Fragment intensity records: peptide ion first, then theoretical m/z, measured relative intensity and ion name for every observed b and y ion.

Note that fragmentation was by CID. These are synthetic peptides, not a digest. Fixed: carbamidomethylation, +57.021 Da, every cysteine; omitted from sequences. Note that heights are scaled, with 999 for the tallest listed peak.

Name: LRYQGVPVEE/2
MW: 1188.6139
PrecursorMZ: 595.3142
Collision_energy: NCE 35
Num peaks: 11
277.103 50 y2
457.266 20 b8^2
473.224 939 y4
521.788 210 b9^2
561.314 40 b4
572.293 20 y5
629.314 20 y6
717.404 999 b6
913.525 120 b8
920.436 10 y8
1042.568 60 b9

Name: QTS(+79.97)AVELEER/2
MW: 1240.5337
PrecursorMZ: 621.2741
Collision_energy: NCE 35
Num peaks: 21
175.119 10 y1
230.114 30 b2
304.162 210 y2
387.703 20 y6^2
397.112 30 b3
423.222 20 y7^2
433.204 390 y3
468.149 10 b4
506.721 20 y8^2
546.288 430 y4
557.245 60 y9^2
567.217 80 b5
675.331 999 y5
696.260 30 b6
774.399 280 y6
809.344 30 b7
845.436 60 y7
938.387 20 b8
1012.435 70 y8
1067.429 20 b9
1113.482 10 y9

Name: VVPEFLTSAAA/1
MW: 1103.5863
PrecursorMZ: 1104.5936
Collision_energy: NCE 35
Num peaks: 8
680.361 10 y7
685.392 60 b6
786.440 60 b7
809.404 10 y8
873.472 90 b8
906.457 390 y9
944.509 669 b9
1015.546 999 b10

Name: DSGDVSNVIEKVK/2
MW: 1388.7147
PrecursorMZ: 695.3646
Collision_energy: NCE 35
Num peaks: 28
203.066 30 b2
246.181 50 y2
260.088 140 b3
358.239 40 y6^2
374.276 10 y3
375.115 200 b4
415.261 10 y7^2
458.777 30 y8^2
474.183 260 b5
503.319 30 y4
508.311 60 y9^2
561.215 90 b6
565.824 70 y10^2
572.778 40 b11^2
594.335 280 y11^2
616.403 70 y5
622.312 60 b12^2
637.851 569 y12^2
675.258 30 b7
774.326 20 b8
829.514 410 y7
916.546 999 y8
1015.615 200 y9
1016.453 70 b10
1130.642 30 y10
1144.548 60 b11
1187.663 30 y11
1243.616 230 b12

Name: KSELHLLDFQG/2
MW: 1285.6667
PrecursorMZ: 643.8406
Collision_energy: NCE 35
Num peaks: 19
204.098 30 y2
345.177 10 b3
351.166 70 y3
458.261 50 b4
466.193 50 y4
468.761 70 b8^2
542.295 160 b9^2
579.277 90 y5
595.320 160 b5
606.325 999 b10^2
692.361 80 y6
708.404 210 b6
821.488 330 b7
829.420 100 y7
936.515 280 b8
942.504 30 y8
1071.547 10 y9
1083.583 190 b9
1158.579 70 y10

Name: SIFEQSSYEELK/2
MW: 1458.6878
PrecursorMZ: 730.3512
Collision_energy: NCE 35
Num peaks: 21
260.197 40 y2
348.192 60 b3
389.239 60 y3
477.234 80 b4
492.238 30 y8^2
518.282 150 y4
556.759 10 y9^2
605.293 100 b5
630.293 999 y10^2
681.345 140 y5
692.325 90 b6
768.377 190 y6
779.357 30 b7
855.409 460 y7
942.420 50 b8
983.468 270 y8
1071.463 60 b9
1112.511 210 y9
1200.505 60 b10
1259.579 300 y10
1313.590 80 b11

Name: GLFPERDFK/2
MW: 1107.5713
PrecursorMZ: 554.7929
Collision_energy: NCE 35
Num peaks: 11
294.181 539 y2
318.181 30 b3
396.206 130 y6^2
469.740 260 y7^2
526.282 30 y8^2
565.309 40 y4
694.352 10 y5
791.405 420 y6
815.405 999 b7
938.473 40 y7
962.473 70 b8

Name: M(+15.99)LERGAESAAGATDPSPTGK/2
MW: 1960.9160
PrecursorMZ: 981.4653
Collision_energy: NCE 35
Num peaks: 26
305.182 20 y3
402.235 160 y4
489.267 30 y5
586.320 999 y6
701.346 30 y7
786.884 40 y17^2
802.394 30 y8
803.372 70 b7
851.406 10 y18^2
873.431 30 y9
890.404 30 b8
908.413 20 b19^2
930.453 60 y10
961.441 20 b9
1001.490 20 y11
1032.478 40 b10
1072.527 20 y12
1089.499 20 b11
1159.559 50 y13
1160.536 70 b12
1261.584 30 b13
1288.602 20 y14
1359.639 30 y15
1376.611 999 b14
1416.660 20 y16
1560.696 40 b16